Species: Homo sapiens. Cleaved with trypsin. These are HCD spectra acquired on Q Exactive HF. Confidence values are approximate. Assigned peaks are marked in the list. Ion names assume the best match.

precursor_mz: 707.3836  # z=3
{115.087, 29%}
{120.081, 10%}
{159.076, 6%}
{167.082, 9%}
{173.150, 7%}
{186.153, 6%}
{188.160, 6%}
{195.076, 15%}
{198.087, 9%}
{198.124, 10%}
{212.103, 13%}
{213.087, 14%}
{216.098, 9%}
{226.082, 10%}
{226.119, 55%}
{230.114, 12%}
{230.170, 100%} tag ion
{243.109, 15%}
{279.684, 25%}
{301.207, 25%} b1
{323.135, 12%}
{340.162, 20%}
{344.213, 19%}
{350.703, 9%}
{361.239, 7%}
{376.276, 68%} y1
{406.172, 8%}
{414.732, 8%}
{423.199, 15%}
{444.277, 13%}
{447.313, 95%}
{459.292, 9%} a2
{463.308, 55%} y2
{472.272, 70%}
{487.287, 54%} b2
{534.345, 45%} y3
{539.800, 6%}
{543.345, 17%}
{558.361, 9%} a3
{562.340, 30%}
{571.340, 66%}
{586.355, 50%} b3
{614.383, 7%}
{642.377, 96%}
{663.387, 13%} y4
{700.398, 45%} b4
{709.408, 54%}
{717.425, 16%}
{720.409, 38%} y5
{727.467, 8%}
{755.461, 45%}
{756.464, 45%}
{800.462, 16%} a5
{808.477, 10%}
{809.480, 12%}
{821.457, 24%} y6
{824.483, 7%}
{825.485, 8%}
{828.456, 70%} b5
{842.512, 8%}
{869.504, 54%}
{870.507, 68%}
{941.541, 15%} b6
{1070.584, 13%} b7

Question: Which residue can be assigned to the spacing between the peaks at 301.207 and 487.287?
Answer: Between the peaks lies a gap of 186.080, matching tryptophan (W), for which the residue mass is 186.079.

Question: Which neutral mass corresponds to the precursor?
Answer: From (m/z − 1.00728) × 3 we get 2119.129 Da.

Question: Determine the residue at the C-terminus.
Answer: Lysine, i.e. K.

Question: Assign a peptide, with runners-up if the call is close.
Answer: [TMT6plex]-AWVNQLETQTGEASK[TMT6plex]
P(correct): 0.99
Could also be: none close
Looks chimeric with: [TMT6plex]-NQVALNPQNTVFDAK[TMT6plex]/3 at m/z 706.40, with y2 447.313, b2 472.272, y3 562.340, b3 571.340, b4 642.377, y4 709.408, b5 755.461, y5 808.477, b6 869.504